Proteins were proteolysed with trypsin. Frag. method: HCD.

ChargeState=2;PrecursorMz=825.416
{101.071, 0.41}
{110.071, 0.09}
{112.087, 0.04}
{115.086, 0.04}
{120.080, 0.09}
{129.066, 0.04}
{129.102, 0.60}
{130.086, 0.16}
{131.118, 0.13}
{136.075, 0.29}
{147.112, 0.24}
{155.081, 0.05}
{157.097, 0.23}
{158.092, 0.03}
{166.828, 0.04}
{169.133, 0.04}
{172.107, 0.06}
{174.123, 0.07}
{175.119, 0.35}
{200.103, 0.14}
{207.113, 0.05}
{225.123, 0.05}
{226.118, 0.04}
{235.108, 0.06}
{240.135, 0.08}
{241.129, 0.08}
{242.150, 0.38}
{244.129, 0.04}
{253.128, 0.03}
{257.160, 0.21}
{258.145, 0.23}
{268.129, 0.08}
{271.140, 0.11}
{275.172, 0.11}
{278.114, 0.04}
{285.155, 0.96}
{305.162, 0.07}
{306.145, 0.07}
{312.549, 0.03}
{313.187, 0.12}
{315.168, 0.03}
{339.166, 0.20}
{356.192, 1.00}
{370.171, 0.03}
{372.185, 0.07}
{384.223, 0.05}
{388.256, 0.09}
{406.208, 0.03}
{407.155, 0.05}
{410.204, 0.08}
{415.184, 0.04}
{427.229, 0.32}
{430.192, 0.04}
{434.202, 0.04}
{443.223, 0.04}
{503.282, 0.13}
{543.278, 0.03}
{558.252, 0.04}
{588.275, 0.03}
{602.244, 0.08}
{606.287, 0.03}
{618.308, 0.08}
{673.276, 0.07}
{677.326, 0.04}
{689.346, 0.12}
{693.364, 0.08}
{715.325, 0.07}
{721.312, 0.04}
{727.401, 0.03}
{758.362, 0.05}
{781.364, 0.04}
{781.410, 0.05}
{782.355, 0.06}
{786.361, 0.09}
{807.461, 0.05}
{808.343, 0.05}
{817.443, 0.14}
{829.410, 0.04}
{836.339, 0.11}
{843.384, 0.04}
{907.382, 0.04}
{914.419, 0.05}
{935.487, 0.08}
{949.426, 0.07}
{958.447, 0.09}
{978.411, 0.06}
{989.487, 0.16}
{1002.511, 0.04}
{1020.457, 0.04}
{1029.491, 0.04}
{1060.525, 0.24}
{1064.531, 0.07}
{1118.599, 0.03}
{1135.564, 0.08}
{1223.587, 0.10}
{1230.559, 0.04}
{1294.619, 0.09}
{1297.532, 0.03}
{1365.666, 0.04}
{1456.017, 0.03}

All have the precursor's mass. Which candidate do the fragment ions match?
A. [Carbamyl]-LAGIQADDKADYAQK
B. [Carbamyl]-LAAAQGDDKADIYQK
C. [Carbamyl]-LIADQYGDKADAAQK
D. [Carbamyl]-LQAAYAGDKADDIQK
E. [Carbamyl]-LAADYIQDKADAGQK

Option D, [Carbamyl]-LQAAYAGDKADDIQK.

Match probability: 0.99
Peak assignments:
147.112: y1
275.172: y2
388.256: y3
503.282: y4
618.308: y5
689.346: y6
817.443: y7
989.487: y9
1060.525: y10
1223.587: y11
1294.619: y12
1365.666: y13
157.097: b1
285.155: b2
356.192: b3
427.229: b4
130.086: y1-17
258.145: y2-17
268.129: b2-17
339.166: b3-17
410.204: b4-17
129.102: a1
257.160: a2
129.066: internal-AG
172.107: internal-QA-28
200.103: internal-QA
207.113: internal-AY-28
235.108: internal-AY
242.150: internal-IQ
244.129: internal-DK
271.140: internal-QAA
306.145: internal-AAY
315.168: internal-DKA
372.185: internal-AGDK
407.155: internal-YAGD
415.184: internal-ADDI
430.192: internal-DKAD
434.202: internal-QAAY
101.071: immonium Q
136.075: immonium Y